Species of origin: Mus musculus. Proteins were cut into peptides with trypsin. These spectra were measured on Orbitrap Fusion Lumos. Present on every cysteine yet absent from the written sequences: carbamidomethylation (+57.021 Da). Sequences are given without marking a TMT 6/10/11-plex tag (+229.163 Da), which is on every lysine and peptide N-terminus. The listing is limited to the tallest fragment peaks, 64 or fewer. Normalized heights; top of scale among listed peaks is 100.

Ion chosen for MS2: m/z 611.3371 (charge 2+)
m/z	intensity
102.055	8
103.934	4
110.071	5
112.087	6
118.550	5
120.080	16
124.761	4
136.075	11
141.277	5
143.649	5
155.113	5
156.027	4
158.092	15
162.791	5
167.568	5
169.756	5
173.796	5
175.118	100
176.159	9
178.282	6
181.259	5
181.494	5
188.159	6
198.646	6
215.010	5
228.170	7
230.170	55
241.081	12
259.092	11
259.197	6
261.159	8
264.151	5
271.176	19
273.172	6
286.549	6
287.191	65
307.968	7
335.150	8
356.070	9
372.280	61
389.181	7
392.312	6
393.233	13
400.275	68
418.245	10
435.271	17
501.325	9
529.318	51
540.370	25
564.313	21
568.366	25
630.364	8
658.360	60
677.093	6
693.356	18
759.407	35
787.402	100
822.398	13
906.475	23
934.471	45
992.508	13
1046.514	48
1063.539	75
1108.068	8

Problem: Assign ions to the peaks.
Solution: imm. E (102.055), imm. R-NH3 (112.087), imm. F (120.080), y1-NH3 (158.092), y1 (175.118), whole tag (230.170), internal EE-H2O (241.081), internal EE (259.092), a1 (259.197), internal FL (261.159), y2-NH3 (271.176), b1 (287.191), a2 (372.280), b2 (400.275), y3-NH3 (418.245), y3 (435.271), a3 (501.325), b3 (529.318), y4 (564.313), a4 (630.364), b4 (658.360), y5 (693.356), a5 (759.407), b5 (787.402), y6 (822.398), a6 (906.475), b6 (934.471)

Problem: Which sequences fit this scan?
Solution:
1. GLEEEFLR, probability 99%